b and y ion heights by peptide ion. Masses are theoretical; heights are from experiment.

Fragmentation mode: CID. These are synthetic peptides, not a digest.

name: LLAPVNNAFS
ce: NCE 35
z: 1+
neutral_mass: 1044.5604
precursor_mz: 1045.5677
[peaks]
(748.362,100.0) [y(7)]
(940.525,82.0) [b(9)]
(819.400,44.0) [y(8)]
(793.457,18.0) [b(8)]
(722.420,6.0) [b(7)]
(608.377,4.0) [b(6)]
(494.334,3.0) [b(5)]
(552.241,3.0) [y(5)]
(651.310,2.0) [y(6)]
$$$$

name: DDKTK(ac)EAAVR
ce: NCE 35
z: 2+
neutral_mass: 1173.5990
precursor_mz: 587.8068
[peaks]
(530.293,100.0) [y(9)^2]
(472.780,57.0) [y(8)^2]
(816.457,55.0) [y(7)]
(715.410,34.0) [y(6)]
(545.304,24.0) [y(5)]
(416.262,20.0) [y(4)]
(345.224,10.0) [y(3)]
(460.204,8.0) [b(4)]
(759.352,8.0) [b(6)]
(630.309,7.0) [b(5)]
(1000.495,6.0) [b(9)]
(359.156,5.0) [b(3)]
(274.187,4.0) [y(2)]
(901.426,4.0) [b(8)]
(175.119,3.0) [y(1)]
(408.732,3.0) [y(7)^2]
(830.389,3.0) [b(7)]
(358.208,1.0) [y(6)^2]
$$$$

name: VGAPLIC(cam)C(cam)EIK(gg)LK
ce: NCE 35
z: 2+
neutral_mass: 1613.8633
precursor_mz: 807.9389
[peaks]
(694.375,100.0) [y(10)^2]
(1064.523,23.0) [y(7)]
(1177.607,9.0) [y(8)]
(729.894,8.0) [y(11)^2]
(502.335,7.0) [y(3)]
(551.355,6.0) [b(6)]
(904.492,6.0) [y(6)]
(1113.543,4.0) [b(10)]
(438.271,3.0) [b(5)]
(615.419,3.0) [y(4)]
(744.461,3.0) [y(5)]
(758.405,3.0) [y(12)^2]
(452.750,2.0) [y(6)^2]
(589.307,2.0) [y(8)^2]
(711.386,2.0) [b(7)]
(1355.681,2.0) [b(11)]
(1387.744,2.0) [y(10)]
(1468.765,2.0) [b(12)]
(260.197,1.0) [y(2)]
(645.849,1.0) [y(9)^2]
(1000.459,1.0) [b(9)]
(1290.691,1.0) [y(9)]
$$$$

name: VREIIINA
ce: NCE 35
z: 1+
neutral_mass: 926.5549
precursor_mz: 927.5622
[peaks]
(838.515,100.0) [b(7)]
(724.472,36.0) [b(6)]
(611.388,22.0) [b(5)]
(498.303,18.0) [b(4)]
(385.219,9.0) [b(3)]
(828.494,6.0) [y(7)]
$$$$

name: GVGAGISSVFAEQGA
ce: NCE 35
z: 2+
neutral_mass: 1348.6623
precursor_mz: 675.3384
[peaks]
(622.283,100.0) [y(6)]
(875.462,67.0) [b(10)]
(475.215,49.0) [y(5)]
(728.394,46.0) [b(9)]
(895.416,46.0) [y(9)]
(946.499,32.0) [b(11)]
(1075.542,32.0) [b(12)]
(455.261,25.0) [b(6)]
(1203.600,16.0) [b(13)]
(275.135,14.0) [y(3)]
(404.178,14.0) [y(4)]
(629.325,13.0) [b(8)]
(808.384,13.0) [y(8)]
(1065.521,10.0) [y(11)]
(542.293,9.0) [b(7)]
(721.352,9.0) [y(7)]
(342.177,3.0) [b(5)]
(285.156,2.0) [b(4)]
(1008.500,2.0) [y(10)]
(1136.558,2.0) [y(12)]
$$$$

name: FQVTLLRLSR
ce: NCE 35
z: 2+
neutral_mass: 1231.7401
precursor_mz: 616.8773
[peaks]
(276.134,100.0) [b(2)]
(1058.636,79.0) [b(9)]
(858.552,54.0) [y(7)]
(375.235,52.6) [y(3)]
(589.334,35.5) [b(5)]
(479.314,31.6) [y(8)^2]
(957.620,30.3) [y(8)]
(543.343,29.0) [y(9)^2]
(971.604,15.8) [b(8)]
(429.780,14.5) [y(7)^2]
(531.336,14.5) [y(4)]
(644.420,14.5) [y(5)]
(262.151,11.8) [y(2)]
(702.419,11.8) [b(6)]
(486.305,10.5) [b(8)^2]
(757.504,10.5) [y(6)]
(175.119,9.2) [y(1)]
(476.250,9.2) [b(4)]
(379.256,6.6) [y(6)^2]
(529.821,5.3) [b(9)^2]
(1085.679,3.9) [y(9)]
(322.714,2.6) [y(5)^2]
$$$$